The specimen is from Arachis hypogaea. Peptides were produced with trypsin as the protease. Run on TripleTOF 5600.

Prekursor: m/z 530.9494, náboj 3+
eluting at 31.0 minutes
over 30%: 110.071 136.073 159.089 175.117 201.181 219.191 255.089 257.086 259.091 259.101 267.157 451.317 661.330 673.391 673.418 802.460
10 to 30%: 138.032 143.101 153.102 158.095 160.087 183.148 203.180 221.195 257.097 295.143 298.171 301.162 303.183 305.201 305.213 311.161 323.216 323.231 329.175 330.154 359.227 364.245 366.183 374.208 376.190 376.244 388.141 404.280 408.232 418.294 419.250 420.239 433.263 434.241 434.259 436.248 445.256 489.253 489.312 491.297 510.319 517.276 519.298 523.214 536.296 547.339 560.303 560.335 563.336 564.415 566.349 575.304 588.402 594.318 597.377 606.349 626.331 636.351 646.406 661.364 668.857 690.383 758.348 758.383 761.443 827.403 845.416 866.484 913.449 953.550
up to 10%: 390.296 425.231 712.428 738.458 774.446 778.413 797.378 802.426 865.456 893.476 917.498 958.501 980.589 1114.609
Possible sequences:
1) FFLQPLSPSEAAQR (very likely)
PTMs: none; Elemental formula: C73H111N19O21; Calculated monoisotopic mass: 1589.8202 Da; Precursor mass error: +3.9 ppm; Share of listed intensity explained: 13%; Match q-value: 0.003; Neutral mass: 1589.826 Da
Explained peaks: [(158.095, "y1-NH3+"), (175.117, "y1+"), (295.143, "b2+"), (303.183, "y2+"), (374.208, "y3+"), (408.232, "b3+"), (445.256, "y4+"), (536.296, "b4+"), (661.330, "y6+"), (758.383, "y7+"), (827.403, "y8-H2O+"), (845.416, "y8+"), (958.501, "y9+")]